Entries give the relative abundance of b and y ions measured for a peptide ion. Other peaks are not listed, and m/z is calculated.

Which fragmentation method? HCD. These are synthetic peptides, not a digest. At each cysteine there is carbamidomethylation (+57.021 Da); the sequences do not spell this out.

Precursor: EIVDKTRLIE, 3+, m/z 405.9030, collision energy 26
243.134 ... 5% (b2)
265.668 ... 2% (y4++)
380.240 ... 25% (y6++)
437.753 ... 73% (y7++)
478.282 ... 17% (b8++)
487.287 ... 100% (y8++)
530.330 ... 27% (y4)
543.830 ... 4% (y9++)
631.377 ... 38% (y5)
759.472 ... 5% (y6)
874.499 ... 4% (y7)

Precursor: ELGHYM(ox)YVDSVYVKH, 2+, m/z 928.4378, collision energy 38
156.077 ... 100% (y1)
284.172 ... 15% (y2)
383.240 ... 4% (y3)
437.214 ... 15% (b4)
546.303 ... 2% (y4)
600.278 ... 10% (b5)
732.404 ... 2% (y6)
747.313 ... 5% (b6)
910.376 ... 3% (b7)
1009.445 ... 4% (b8)
1124.472 ... 2% (b9)
1211.504 ... 3% (b10)

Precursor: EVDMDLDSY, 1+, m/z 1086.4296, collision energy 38
182.081 ... 32% (y1)
229.118 ... 100% (b2)
269.113 ... 23% (y2)
344.145 ... 94% (b3)
475.186 ... 15% (b4)
590.213 ... 6% (b5)

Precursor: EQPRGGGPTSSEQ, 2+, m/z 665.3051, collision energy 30
147.076 ... 100% (y1)
258.108 ... 64% (b2)
276.119 ... 13% (y2)
363.151 ... 11% (y3)
450.183 ... 7% (y4)
527.749 ... 10% (b11++)
536.755 ... 16% (y11++)
880.427 ... 23% (b9)
967.459 ... 21% (b10)
1054.491 ... 22% (b11)
1072.502 ... 56% (y11)
1183.534 ... 37% (b12)

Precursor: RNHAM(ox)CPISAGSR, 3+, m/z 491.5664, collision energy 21
240.127 ... 11% (b4++)
313.645 ... 42% (b5++)
319.172 ... 11% (y3)
344.193 ... 32% (y7++)
390.210 ... 21% (y4)
393.660 ... 84% (b6++)
408.210 ... 16% (b3)
424.208 ... 21% (y8++)
442.187 ... 11% (b7++)
477.242 ... 100% (y5)
479.247 ... 11% (b4)
497.726 ... 11% (y9++)
498.729 ... 84% (b8++)
533.244 ... 21% (y10++)
542.245 ... 16% (b9++)
590.326 ... 11% (y6)
626.283 ... 11% (b5)
687.378 ... 74% (y7)
786.313 ... 16% (b6)
847.409 ... 21% (y8)